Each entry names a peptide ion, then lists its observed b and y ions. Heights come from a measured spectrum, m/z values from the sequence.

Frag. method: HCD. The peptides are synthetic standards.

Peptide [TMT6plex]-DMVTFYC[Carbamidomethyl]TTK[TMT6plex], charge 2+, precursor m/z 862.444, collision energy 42
345.197/999 "b1"
376.276/210 "y1"
476.238/639 "b2"
477.323/140 "y2"
575.306/340 "b3"
578.371/90 "y3"
676.354/250 "b4"
738.402/90 "y4"
823.422/120 "b5"
901.465/50 "y5"
986.485/40 "b6"
1048.533/20 "y6"
1146.516/20 "b7"
1149.581/20 "y7"

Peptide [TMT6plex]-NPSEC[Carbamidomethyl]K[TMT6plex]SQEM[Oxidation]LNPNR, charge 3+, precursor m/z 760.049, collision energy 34
175.119/20 "y1"
344.213/50 "b1"
386.215/10 "y3"
759.885/70 "b9²⁺"
760.377/999 "y6"
946.966/10 "b12²⁺"
967.967/20 "y14²⁺"

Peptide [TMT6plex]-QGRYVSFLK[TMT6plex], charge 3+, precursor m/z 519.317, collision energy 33
120.081/350 "immonium F"
245.184/40 "y2²⁺"
286.179/649 "b3²⁺"
318.718/40 "y3²⁺"
358.229/160 "b1"
362.234/20 "y4²⁺"
367.711/160 "b4²⁺"
376.276/999 "y1"
415.250/70 "b2"
417.245/150 "b5²⁺"
460.761/220 "b6²⁺"
489.360/909 "y2"
534.295/290 "b7²⁺"
571.351/50 "b3"
590.837/220 "b8²⁺"
599.861/559 "y8²⁺"
636.428/400 "y3"
723.460/579 "y4"
822.529/90 "y5"
985.592/70 "y6"
1067.583/20 "b7"
1180.668/30 "b8"

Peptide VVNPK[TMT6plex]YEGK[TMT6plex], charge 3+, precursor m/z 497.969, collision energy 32
199.144/190 "b2"
313.187/80 "b3"
376.276/40 "y1"
433.297/340 "y2"
541.834/120 "y5²⁺"
562.340/210 "y3"
590.361/999 "y6²⁺"
647.382/659 "y7²⁺"
696.916/60 "y8²⁺"
725.403/160 "y4"

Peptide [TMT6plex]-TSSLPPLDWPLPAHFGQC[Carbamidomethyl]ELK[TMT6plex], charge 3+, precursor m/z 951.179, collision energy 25
618.366/333 "b4"
708.369/666 "y10²⁺"
813.437/333 "y12²⁺"
871.477/166 "b14²⁺"
906.492/999 "y5"
963.513/166 "y6"
1040.583/666 "b8"
1117.567/166 "b18²⁺"
1226.662/166 "b9"
1415.730/166 "y10"

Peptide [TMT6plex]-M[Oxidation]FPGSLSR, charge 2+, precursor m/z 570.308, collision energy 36
175.119/999 "y1"
262.151/90 "y2"
308.674/30 "y6²⁺"
375.235/60 "y3"
377.206/230 "b1"
462.267/30 "y4"
519.289/90 "y5"
524.274/200 "b2"
616.341/679 "y6"
678.348/70 "b4"
763.410/569 "y7"
765.380/200 "b5"
878.464/80 "b6"
965.496/80 "b7"

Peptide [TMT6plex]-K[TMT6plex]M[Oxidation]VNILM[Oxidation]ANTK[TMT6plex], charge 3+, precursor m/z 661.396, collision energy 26
376.276/110 "y1"
405.223/70 "y5²⁺"
417.270/120 "b3²⁺"
461.765/70 "y6²⁺"
474.291/160 "b4²⁺"
477.323/160 "y2"
530.833/450 "b5²⁺"
587.375/799 "b6²⁺"
591.366/280 "y3"
660.893/999 "b7²⁺"
662.403/330 "y4"
696.411/280 "b8²⁺"
753.433/140 "b9²⁺"
803.957/130 "b10²⁺"
809.439/340 "y5"
922.523/170 "y6"
1035.607/30 "y7"
1060.659/60 "b5"
1173.743/50 "b6"

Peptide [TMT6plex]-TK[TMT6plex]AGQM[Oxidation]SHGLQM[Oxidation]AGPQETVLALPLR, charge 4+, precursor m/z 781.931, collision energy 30
175.119/100 "y1"
288.203/10 "y2"
380.260/10 "b3²⁺"
385.256/500 "y3"
391.268/10 "y7²⁺"
439.245/20 "b8³⁺"
458.252/130 "b9³⁺"
472.800/20 "b5²⁺"
495.946/100 "b10³⁺"
498.340/330 "y4"
538.633/400 "b11³⁺"
546.318/20 "b6²⁺"
569.377/609 "y5"
587.644/420 "b12³⁺"
589.834/40 "b7²⁺"
611.323/290 "b13³⁺"
618.869/280 "y11²⁺"
630.331/470 "b14³⁺"
658.363/180 "b8²⁺"
662.682/50 "b15³⁺"
678.698/20 "y19³⁺"
682.461/999 "y6"
686.874/110 "b9²⁺"
705.368/240 "b16³⁺"
727.710/110 "y20³⁺"
743.416/190 "b10²⁺"
748.382/270 "b17³⁺"
756.416/50 "y14²⁺"
770.396/60 "y21³⁺"
781.529/400 "y7"
807.445/240 "b11²⁺"
815.087/60 "b19³⁺"
876.461/40 "b21³⁺"
880.963/210 "b12²⁺"
882.577/509 "y8"
905.498/10 "y17²⁺"
916.482/220 "b13²⁺"
944.992/410 "b14²⁺"
946.507/160 "b23³⁺"
1011.620/430 "y9"
1057.548/50 "b16²⁺"
1091.061/20 "y20²⁺"
1122.069/30 "b17²⁺"
1139.678/120 "y10"
1172.593/20 "b18²⁺"
1236.731/320 "y11"
1293.753/250 "y12"
1315.719/20 "b8"
1364.790/100 "y13"
1511.825/20 "y14"

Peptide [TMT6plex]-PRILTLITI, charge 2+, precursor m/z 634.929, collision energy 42
132.102/210 "y1"
233.150/699 "y2"
355.250/170 "b4²⁺"
405.774/919 "b5²⁺"
462.316/999 "b6²⁺"
483.324/110 "b2"
518.858/260 "b7²⁺"
709.492/110 "b4"
810.540/619 "b5"
923.624/819 "b6"
1036.708/130 "b7"

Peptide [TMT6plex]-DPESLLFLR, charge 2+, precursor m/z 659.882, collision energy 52
175.119/759 "y1"
288.203/100 "y2"
345.197/999 "b1"
435.271/70 "y3"
442.250/80 "b2"
548.355/50 "y4"
571.292/290 "b3"
658.325/500 "b4"
661.440/20 "y5"
748.472/80 "y6"
771.409/150 "b5"
877.514/10 "y7"
884.493/30 "b6"
974.567/150 "y8"

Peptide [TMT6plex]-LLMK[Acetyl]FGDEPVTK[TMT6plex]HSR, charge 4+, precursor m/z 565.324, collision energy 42
175.119/170 "y1"
262.151/80 "y2"
343.254/589 "b1"
351.884/20 "y7³⁺"
378.738/60 "y4²⁺"
379.246/40 "b4²⁺"
399.210/100 "y3"
429.261/200 "y5²⁺"
456.338/799 "b2"
478.796/110 "y6²⁺"
527.322/999 "y7²⁺"
587.379/519 "b3"
591.843/440 "y8²⁺"
649.357/140 "y9²⁺"
677.867/390 "y10²⁺"
751.402/230 "y11²⁺"
751.910/180 "b11²⁺"
756.468/40 "y4"
757.484/270 "b4"
836.454/20 "y12²⁺"
857.515/50 "y5"
904.553/20 "b5"
1053.637/60 "y7"
1076.601/10 "b7"

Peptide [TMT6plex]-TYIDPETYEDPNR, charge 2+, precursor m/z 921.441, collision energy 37
175.119/170 "y1"
289.162/10 "y2"
331.218/160 "b1"
386.215/999 "y3"
494.281/190 "b2"
501.242/40 "y4"
607.365/90 "b3"
722.392/509 "b4"
793.348/10 "y6"
894.395/40 "y7"
948.488/30 "b6"
1049.535/20 "b7"
1120.491/320 "y9"
1235.517/10 "y10"
1456.668/40 "b10"

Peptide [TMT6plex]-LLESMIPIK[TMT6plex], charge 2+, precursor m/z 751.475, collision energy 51
343.254/999 "b1"
376.276/480 "y1"
456.338/410 "b2"
489.360/100 "y2"
585.381/679 "b3"
586.413/330 "y3"
672.413/500 "b4"
699.497/10 "y4"
803.453/60 "b5"

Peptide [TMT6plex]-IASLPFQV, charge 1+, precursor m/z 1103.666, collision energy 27
246.145/20 "y2"
343.254/90 "b1"
414.291/140 "b2"
490.266/170 "y4"
501.323/280 "b3"
603.350/40 "y5"
614.407/999 "b4"
711.460/30 "b5"
761.419/10 "y7"
858.529/110 "b6"
986.587/150 "b7"